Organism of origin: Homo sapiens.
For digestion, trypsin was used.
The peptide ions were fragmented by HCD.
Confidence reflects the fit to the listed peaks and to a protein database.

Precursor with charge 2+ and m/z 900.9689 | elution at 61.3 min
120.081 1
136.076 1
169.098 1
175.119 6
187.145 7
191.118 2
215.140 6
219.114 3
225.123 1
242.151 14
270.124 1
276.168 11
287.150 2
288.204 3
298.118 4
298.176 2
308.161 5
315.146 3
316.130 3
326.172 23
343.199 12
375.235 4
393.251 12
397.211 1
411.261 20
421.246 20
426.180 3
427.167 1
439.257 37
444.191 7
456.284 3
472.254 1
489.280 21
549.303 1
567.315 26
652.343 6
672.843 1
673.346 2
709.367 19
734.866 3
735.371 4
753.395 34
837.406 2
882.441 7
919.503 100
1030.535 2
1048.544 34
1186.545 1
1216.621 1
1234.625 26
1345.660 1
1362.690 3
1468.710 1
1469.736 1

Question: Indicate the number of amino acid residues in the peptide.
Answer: 15 residues long.

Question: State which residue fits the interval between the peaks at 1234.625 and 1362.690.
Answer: A gap of 128.065 fits glutamine (Q), residue mass 128.059.

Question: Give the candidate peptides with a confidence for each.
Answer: (-17.03)-QLTLQWEPLGYNVTR, 0.99

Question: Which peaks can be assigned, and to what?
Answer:
y1 175.119
y2 276.168
y3 375.235
y4 489.280
y5 652.343
y6 709.367
y8 919.503
y9 1048.544
y10 1234.625
y11 1362.690
b2 225.123
b3 326.172
b4 439.257
b5 567.315
b6 753.395
b7 882.441
y4-NH3 472.254
y9-H2O 1030.535
y10-H2O 1216.621
y11-NH3 1345.660
y11-H2O^2+ 672.843
b3-H2O 308.161
b4-H2O 421.246
b5-H2O 549.303
a3 298.176
a4 411.261
int. LT-CO 187.145
int. LT 215.140
int. LQ 242.151
int. QW-CO 287.150
int. WE-H2O 298.118
int. QW 315.146
int. WE 316.130
int. TLQ 343.199
int. EPLG 397.211
int. QWE-H2O 426.180
int. QWE 444.191
int. LTLQ 456.284
imm. Y 136.076